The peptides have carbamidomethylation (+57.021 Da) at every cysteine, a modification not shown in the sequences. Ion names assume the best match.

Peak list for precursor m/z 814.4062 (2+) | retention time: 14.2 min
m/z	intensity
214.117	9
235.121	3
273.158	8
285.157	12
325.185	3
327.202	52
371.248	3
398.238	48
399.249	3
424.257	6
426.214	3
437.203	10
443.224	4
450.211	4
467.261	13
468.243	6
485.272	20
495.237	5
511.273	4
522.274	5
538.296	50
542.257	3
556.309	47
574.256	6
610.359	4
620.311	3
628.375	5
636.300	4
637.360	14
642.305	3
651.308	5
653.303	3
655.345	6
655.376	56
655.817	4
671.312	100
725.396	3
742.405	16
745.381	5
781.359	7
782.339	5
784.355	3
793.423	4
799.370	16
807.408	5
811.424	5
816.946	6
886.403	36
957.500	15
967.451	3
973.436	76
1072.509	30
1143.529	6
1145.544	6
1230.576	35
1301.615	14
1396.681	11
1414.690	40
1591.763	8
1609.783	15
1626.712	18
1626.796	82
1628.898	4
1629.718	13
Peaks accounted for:
  437.20 y_4
  574.26 y_5 +H
  671.31 y_6 +P
  799.37 y_7 +Q
  886.40 y_8 +S
  973.44 y_9 +S
  1072.51 y_10 +V
  1143.53 y_11 +A
  1230.58 y_12 +S
  1301.62 y_13 +A
  651.31 y_13++
  1414.69 y_14 +I
  214.12 b_2 +NV
  327.20 b_3 +I
  398.24 b_4 +A
  485.27 b_5 +S
  556.31 b_6 +A
  655.38 b_7 +V
  742.41 b_8 +S
  957.50 b_10 +SQ
  653.30 y_6-H2O
  781.36 y_7-H2O
  782.34 y_7-NH3
  642.31 y_13-H2O++
  1396.68 y_14-H2O
  467.26 b_5-H2O
  468.24 b_5-NH3
  538.30 b_6-H2O
  637.36 b_7-H2O
  811.42 b_9-H2O
  450.21 internal SQPH
  495.24 internal PHPY
Best hit: NVIASAVSSQPHPYAS
Conf.: 99%
Other possibilities: none
Modified residues: none
Explained intensity: 75%
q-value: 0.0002
Protein match: Uncharacterized protein (Amuc_1411, B2UKW1)
Location: 126-141
Species: Akkermansia muciniphila
Termini: one end was not made by the enzyme
Stretches of unproven order: N1-V2, P13-S16

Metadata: Species: Akkermansia muciniphila ATCC BAA-835. Sample conditions: strain: ATCC BAA-835; treatment: monoculture; medium: BHI base medium; material: cell pellet; time: 24 h. Proteolytic enzyme: trypsin. MS instrument: timsTOF Pro.